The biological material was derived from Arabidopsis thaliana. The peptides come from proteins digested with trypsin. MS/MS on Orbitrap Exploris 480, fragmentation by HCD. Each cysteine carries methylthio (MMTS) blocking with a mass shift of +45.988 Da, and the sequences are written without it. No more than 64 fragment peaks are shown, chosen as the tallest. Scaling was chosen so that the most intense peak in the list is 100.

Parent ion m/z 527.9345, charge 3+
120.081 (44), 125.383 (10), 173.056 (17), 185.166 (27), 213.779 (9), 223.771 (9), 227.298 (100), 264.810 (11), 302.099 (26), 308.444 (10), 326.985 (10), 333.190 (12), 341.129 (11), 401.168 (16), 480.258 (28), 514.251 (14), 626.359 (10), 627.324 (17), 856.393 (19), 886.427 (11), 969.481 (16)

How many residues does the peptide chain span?
14 residues long.

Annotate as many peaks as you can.
120.081 immonium F
173.056 b2
302.099 b3
333.190 y3
401.168 b4
480.258 y4
514.251 b5
627.324 y5
856.393 y7
969.481 y8

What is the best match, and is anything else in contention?
GDEVIVIDNFFTGR - confident

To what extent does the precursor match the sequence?
We calculate m/z 527.9351, so the error is -1.1 ppm.